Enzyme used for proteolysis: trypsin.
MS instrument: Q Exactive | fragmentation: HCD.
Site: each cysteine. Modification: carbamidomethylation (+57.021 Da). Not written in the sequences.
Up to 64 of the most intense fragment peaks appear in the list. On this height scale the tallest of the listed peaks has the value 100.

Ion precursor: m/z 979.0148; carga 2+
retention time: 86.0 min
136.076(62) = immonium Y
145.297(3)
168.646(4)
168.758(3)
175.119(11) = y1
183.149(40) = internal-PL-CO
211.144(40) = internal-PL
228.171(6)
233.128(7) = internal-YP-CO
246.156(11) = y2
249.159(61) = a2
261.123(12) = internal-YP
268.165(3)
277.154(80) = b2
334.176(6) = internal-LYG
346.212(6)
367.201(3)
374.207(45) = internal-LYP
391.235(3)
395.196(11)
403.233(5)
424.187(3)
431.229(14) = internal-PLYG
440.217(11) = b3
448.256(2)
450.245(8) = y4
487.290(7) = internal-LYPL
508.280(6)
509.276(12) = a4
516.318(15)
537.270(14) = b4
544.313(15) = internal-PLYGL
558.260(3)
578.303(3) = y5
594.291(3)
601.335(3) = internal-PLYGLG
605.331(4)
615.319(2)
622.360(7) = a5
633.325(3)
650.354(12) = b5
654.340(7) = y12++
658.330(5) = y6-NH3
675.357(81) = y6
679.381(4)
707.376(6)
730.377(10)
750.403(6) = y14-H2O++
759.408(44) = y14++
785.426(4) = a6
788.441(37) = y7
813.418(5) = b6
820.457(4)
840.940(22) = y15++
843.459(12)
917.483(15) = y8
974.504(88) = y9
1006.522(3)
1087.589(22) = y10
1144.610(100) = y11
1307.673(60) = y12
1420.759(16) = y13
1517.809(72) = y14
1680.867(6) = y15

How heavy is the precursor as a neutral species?
1956.015 Da = 2 × (m/z − 1.00728).

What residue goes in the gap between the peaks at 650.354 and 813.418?
Measured gap 163.064 versus residue mass 163.063: a match to tyrosine (Y).

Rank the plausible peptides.
  YLYPLYGLGELPQGFAR (secure, 99%)

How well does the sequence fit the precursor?
m/z (calc) = 979.0145; error = +0.3 ppm.

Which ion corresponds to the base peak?
The ion y11 gives the peak at m/z 1144.610; it corresponds to the last 11 residues (GLGELPQGFAR), charge 1+.

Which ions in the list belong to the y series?
y1, y2, y4, y5, y6, y7, y8, y9, y10, y11, y12, y13, y14 and y15.